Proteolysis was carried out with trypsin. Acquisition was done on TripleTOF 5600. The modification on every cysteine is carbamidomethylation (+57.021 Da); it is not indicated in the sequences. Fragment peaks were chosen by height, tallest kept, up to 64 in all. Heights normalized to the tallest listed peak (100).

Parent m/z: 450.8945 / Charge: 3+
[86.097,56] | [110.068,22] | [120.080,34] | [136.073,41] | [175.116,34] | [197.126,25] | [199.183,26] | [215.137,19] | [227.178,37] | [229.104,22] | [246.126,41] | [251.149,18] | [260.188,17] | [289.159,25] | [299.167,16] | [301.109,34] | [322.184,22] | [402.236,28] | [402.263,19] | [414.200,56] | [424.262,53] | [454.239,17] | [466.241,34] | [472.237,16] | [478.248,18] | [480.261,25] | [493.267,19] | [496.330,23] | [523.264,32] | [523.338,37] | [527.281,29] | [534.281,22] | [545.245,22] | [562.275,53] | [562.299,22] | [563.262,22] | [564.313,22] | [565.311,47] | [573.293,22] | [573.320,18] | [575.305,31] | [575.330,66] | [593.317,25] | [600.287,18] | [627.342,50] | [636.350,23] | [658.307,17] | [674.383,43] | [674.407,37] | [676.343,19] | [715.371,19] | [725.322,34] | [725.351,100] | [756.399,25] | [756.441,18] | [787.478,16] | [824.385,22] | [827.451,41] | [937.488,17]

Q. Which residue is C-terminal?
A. R, that is, arginine.

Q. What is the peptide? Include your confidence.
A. DGQILVYCLNR (90%)

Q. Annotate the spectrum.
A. 175.116 is y1, 289.159 is y2, 562.275 is y4, 725.351 is y5, 937.488 is y7, 301.109 is b3, 414.200 is b4, 527.281 is b5, 545.245 is y4-17, 86.097 is Imm-L/I, 136.073 is Imm-Y